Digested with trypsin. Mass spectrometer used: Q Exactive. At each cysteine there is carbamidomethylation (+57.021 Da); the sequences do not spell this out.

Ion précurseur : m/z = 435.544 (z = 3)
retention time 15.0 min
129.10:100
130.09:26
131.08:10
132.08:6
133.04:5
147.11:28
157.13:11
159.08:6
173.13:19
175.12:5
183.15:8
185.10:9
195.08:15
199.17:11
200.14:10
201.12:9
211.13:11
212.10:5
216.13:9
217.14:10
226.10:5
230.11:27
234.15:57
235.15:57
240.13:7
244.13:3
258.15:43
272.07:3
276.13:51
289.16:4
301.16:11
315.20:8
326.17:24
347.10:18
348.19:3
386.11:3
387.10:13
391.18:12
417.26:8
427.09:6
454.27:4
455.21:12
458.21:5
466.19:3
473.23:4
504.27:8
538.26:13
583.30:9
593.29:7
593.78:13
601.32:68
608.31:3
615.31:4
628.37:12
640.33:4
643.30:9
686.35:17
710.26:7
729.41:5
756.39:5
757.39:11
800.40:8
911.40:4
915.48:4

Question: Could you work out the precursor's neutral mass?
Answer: That works out to 1303.610 Da: (m/z − 1.00728) × 3.

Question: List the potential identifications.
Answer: TQCDAKPLDEK
Confidence in the match: secure

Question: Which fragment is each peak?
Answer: imm(C(cam)) (133.04); y1 (147.11); b2-H2O (212.10); y2-H2O (258.15); y5(2+) (301.16); internal PLD (326.17); internal CDA (347.10); y3 (391.18); internal KPLD (454.27); internal PLDE (455.21); y4 (504.27); y9(2+) (538.26); y10-H2O(2+) (593.29); y10-NH3(2+) (593.78); y5 (601.32); y6 (729.41); y8 (915.48)

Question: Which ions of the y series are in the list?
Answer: y1, y3, y4, y5, y6, y8 and y9.

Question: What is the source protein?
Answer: PepSY domain-containing protein (BruAb1_1622, Q57BP2), residues 23 to 33.

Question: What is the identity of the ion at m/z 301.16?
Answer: m/z 301.16 is labelled y5(2+), which refers to the last 5 residues (PLDEK), charge 2+.